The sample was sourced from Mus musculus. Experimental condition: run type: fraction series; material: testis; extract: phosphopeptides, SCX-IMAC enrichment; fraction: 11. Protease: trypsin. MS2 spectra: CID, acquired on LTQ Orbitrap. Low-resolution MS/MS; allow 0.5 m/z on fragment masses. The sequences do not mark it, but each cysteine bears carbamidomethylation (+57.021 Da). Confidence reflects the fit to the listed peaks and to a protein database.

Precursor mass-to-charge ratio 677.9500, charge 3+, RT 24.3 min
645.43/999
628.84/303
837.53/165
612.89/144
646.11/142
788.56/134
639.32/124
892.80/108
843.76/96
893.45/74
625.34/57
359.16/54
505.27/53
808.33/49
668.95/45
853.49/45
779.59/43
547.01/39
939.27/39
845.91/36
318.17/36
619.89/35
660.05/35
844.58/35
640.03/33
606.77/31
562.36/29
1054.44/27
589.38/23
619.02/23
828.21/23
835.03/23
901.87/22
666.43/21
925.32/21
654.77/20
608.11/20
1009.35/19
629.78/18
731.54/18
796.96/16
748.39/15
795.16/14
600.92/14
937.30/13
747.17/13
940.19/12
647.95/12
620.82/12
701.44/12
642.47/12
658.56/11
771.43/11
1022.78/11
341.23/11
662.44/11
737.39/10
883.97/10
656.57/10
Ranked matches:
1. TKEPEEAAS(ph)PESERS(ph)PK (85%)
2. TKEPEEAAS(ph)PES(ph)ERSPK (10%)
These differ only in where the modification sits.
Chemical formula: C77H128N22O38P2 | Calculated mass: 2030.8235 Da | Matched intensity: 50% | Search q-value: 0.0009
Interpreted peaks (best match): 645.43 (prec-H3PO4+++), 837.53 (y14++), 788.56 (y14-H3PO4++ or y13++), 892.80 (y15-H2O++), 625.34 (b11++), 359.16 (b3), 505.27 (y8++), 668.95 (b12++), 845.91 (b15-H3PO4++), 619.89 (b12-H3PO4++), 901.87 (y15++), 925.32 (b9-H3PO4)